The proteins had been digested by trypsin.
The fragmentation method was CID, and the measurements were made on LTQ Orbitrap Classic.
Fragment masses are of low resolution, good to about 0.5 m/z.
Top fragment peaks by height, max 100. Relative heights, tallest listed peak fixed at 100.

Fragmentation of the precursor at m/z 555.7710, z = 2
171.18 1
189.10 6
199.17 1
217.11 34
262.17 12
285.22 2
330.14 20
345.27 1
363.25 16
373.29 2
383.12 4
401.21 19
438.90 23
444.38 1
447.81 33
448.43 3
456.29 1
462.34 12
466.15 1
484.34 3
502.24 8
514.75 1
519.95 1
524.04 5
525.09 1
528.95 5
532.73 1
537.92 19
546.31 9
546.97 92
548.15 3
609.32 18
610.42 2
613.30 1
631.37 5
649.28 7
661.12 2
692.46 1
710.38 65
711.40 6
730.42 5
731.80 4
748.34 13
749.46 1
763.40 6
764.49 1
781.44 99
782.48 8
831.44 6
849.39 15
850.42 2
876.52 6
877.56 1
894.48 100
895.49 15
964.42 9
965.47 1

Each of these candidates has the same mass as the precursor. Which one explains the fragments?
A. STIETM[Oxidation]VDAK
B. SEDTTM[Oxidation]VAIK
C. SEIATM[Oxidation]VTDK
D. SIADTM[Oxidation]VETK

SEIATM[Oxidation]VTDK, choice C. b and y ions with a match: 3 for A, 4 for B, 16 for C and 1 for D.

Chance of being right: 0.99
Fragment assignments:
m/z 262.17: y(2)
m/z 363.25: y(3)
m/z 462.34: y(4)
m/z 609.32: y(5)
m/z 710.38: y(6)
m/z 781.44: y(7)
m/z 894.48: y(8)
m/z 447.81: y(8)++
m/z 217.11: b(2)
m/z 330.14: b(3)
m/z 401.21: b(4)
m/z 502.24: b(5)
m/z 649.28: b(6)
m/z 748.34: b(7)
m/z 849.39: b(8)
m/z 964.42: b(9)
m/z 763.40: y(7)-H2O
m/z 876.52: y(8)-H2O
m/z 438.90: y(8)-H2O++
m/z 383.12: b(4)-H2O
m/z 484.34: b(5)-H2O
m/z 631.37: b(6)-H2O
m/z 730.42: b(7)-H2O
m/z 831.44: b(8)-H2O
m/z 189.10: a(2)
m/z 373.29: a(4)
m/z 546.97: prec-H2O++
m/z 610.42: y(5) M+1
m/z 711.40: y(6) M+1
m/z 749.46: b(7) M+1
m/z 764.49: y(7)-H2O M+1
m/z 782.48: y(7) M+1
m/z 850.42: b(8) M+1
m/z 877.56: y(8)-H2O M+1
m/z 895.49: y(8) M+1
m/z 965.47: b(9) M+1